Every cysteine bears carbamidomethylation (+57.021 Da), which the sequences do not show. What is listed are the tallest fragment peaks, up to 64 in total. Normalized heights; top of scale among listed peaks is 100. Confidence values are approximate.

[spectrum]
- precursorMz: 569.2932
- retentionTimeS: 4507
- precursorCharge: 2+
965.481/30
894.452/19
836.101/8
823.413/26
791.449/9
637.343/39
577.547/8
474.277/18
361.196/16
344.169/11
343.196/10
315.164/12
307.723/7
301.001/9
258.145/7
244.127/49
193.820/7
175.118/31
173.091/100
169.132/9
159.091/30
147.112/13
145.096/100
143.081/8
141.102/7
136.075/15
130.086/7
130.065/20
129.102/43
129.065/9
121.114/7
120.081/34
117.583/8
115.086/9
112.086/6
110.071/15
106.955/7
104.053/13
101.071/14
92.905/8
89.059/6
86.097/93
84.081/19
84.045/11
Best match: TAAAWYLWR
Certainty: very strong
Other contenders: none
Mods: none; Calculated mass: 1136.5767 Da; Explained intensity: 66%; Cleavages seen: 7 of 8; Residues the ladder does not order: T1-A2
Peak assignments:
  86.097 immonium L/I
  112.086 immonium R-NH3
  115.086 internal-AA-CO
  136.075 immonium Y
  143.081 internal-AA
  145.096 a2
  159.091 immonium W
  173.091 b2
  175.118 y1
  244.127 b3
  315.164 b4
  344.169 y2-NH3
  361.196 y2
  474.277 y3
  637.343 y4
  823.413 y5
  894.452 y6
  965.481 y7

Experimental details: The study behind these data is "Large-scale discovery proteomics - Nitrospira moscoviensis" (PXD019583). Species: Nitrospira moscoviensis. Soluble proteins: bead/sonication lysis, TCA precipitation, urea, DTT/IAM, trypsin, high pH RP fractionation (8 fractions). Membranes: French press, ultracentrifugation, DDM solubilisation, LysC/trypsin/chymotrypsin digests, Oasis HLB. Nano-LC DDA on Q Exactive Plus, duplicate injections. Experimental condition: run type: fraction series; strain: M-1; genome: NZ_CP011801.1; material: cells; medium: NOB mineral salts medium with nitrite; setting: membrane bioreactor, steady state; extract: soluble protein fraction, high pH reversed-phase fractionated; fraction: high pH fraction 7. Digestion protease: trypsin.